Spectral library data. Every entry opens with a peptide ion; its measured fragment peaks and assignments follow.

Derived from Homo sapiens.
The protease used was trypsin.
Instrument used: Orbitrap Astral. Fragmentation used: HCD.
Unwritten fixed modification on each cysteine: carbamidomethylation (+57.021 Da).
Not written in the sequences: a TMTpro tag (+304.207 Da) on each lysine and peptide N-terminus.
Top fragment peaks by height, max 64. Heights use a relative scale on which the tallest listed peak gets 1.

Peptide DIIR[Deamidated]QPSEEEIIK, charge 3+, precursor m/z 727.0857
113.071 / 0.07
115.086 / 0.11
157.096 / 0.07 int(PS-CO)
158.092 / 0.11
167.081 / 0.07 int(PS-H2O)
185.092 / 0.10 int(PS)
217.082 / 0.07 int(SE)
230.169 / 0.06
233.179 / 0.06
241.081 / 0.06 int(EE-H2O)
259.091 / 0.11 int(EE)
269.124 / 0.09
286.149 / 0.04 int(R[Deamidated]Q)
296.123 / 0.15 int(PSE-H2O)
305.215 / 0.06 cleaved tag
314.133 / 0.15 int(PSE)
323.706 / 0.04
328.112 / 0.04 int(SEE-H2O)
346.124 / 0.08 int(SEE)
388.133 / 0.04 int(EEE)
388.287 / 0.04
393.737 / 0.07 b4-NH3^2
415.181 / 0.04
420.240 / 0.34 b1
425.166 / 0.07
443.175 / 0.21 int(PSEE)
450.318 / 0.07
451.319 / 1.00 y1
475.166 / 0.04 int(SEEE)
505.328 / 0.05 a2
532.324 / 0.06
533.323 / 0.47 b2
544.223 / 0.04
554.208 / 0.09
563.398 / 0.08
564.403 / 0.92 y2
572.217 / 0.26 int(PSEEE)
618.411 / 0.06 a3
645.424 / 0.16
646.408 / 0.67 b3
647.423 / 0.04
657.306 / 0.05
663.435 / 0.16
677.488 / 0.28 y3
679.872 / 0.04 y9-H2O^2
682.268 / 0.04
685.300 / 0.07 int(PSEEEI)
760.484 / 0.35
783.432 / 0.04
786.466 / 0.16 b4-NH3
788.522 / 0.07 y4-H2O
803.494 / 0.20 b4
806.532 / 0.13 y4
820.521 / 0.05
870.537 / 0.09
886.529 / 0.04
888.545 / 0.17
914.521 / 0.33 b5-NH3
917.564 / 0.05 y5-H2O
931.553 / 0.37 b5
935.571 / 0.09 y5
1064.614 / 0.04 y6
1151.650 / 0.04 y7
1248.691 / 0.09 y8
ID confidence: 90%

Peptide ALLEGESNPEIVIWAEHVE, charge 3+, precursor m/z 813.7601
110.071 / 0.48 immonium H
159.076 / 0.15 int(EG-CO)
170.045 / 0.10
185.164 / 0.10
187.071 / 0.30 int(EG)
199.108 / 0.43 int(PE-CO)
209.139 / 0.09 int(HV-CO)
227.101 / 0.84 int(PE)
237.134 / 0.22 int(HV)
256.093 / 0.10
258.124 / 0.10 int(WA)
267.108 / 0.30 int(EH)
301.712 / 0.20
305.214 / 0.13 cleaved tag
307.092 / 0.10
322.173 / 0.09 int(PEI-H2O)
338.144 / 0.21 int(AEH)
340.186 / 0.43 int(PEI)
348.257 / 0.15 a1
366.177 / 0.11 y3-H2O
376.251 / 0.36 b1
384.187 / 0.66 y3
394.744 / 0.13
411.260 / 0.10
437.213 / 0.14 int(AEHV)
439.254 / 0.27 int(PEIV)
459.264 / 0.21
461.341 / 0.09 a2
470.273 / 0.09 int(VIWA)
488.332 / 0.14
489.332 / 1.00 b2
496.233 / 0.10
513.229 / 0.22 y4
528.278 / 0.09
547.637 / 0.09
551.295 / 0.16
584.265 / 0.22 y5
599.318 / 0.10
602.417 / 0.84 b3
623.290 / 0.22
664.335 / 0.24
708.378 / 0.17
731.461 / 0.94 b4
736.372 / 0.20
770.346 / 0.42 y6
788.481 / 0.61 b5
835.450 / 0.09
883.432 / 0.26 y7
917.526 / 0.37 b6
928.509 / 0.25
948.524 / 0.10
982.494 / 0.23 y8
986.563 / 0.19
1004.560 / 0.22 b7
1044.574 / 0.15
1046.097 / 0.10
1073.577 / 0.09
1083.084 / 0.11
1100.599 / 0.18 b8-H2O
1118.595 / 0.35 b8
1145.906 / 0.10
1146.608 / 0.16 b18^2
1224.623 / 0.09 y10
1322.678 / 0.09
ID confidence: 99%

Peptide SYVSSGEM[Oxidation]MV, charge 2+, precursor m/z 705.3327
115.086 / 0.11
187.071 / 0.41
196.071 / 0.15
203.084 / 0.55
213.085 / 0.27
232.176 / 0.17
233.094 / 0.12
249.128 / 0.30 y2
277.085 / 0.28
279.083 / 0.15
287.171 / 0.10
289.170 / 0.10
296.122 / 0.13
297.093 / 0.14
303.197 / 0.10
305.214 / 0.13 cleaved tag
316.095 / 0.19
325.149 / 0.11
334.105 / 0.11
362.236 / 0.26
389.148 / 0.10
392.250 / 0.37 b1
394.144 / 0.21
404.284 / 0.16
420.240 / 0.13
421.137 / 0.14
423.238 / 0.10
426.921 / 0.12
451.318 / 0.35
506.284 / 0.10
527.320 / 0.21 a2
544.321 / 0.14
549.282 / 0.10
555.312 / 0.76 b2
576.794 / 0.20
590.988 / 0.13
612.313 / 0.20
625.322 / 0.10
626.380 / 0.23 a3
631.638 / 0.14
633.354 / 0.17
654.380 / 1.00 b3
661.384 / 0.13
664.832 / 0.15
671.257 / 0.11
673.342 / 0.10 parent-CH4SO^2
677.346 / 0.37
686.353 / 0.12
687.339 / 0.17
691.397 / 0.11
723.399 / 0.17 b4-H2O
741.413 / 0.62 b4
747.416 / 0.10
810.427 / 0.19 b5-H2O
828.437 / 0.27 b5
878.463 / 0.10
879.465 / 0.12
885.461 / 0.38 b6
986.508 / 0.14
996.489 / 0.17
999.861 / 0.10
1014.512 / 0.67 b7
1034.979 / 0.10
1245.984 / 0.22
ID confidence: 95%
Other contenders: SYVSSGEMM[Oxidation]V (prob. 5%)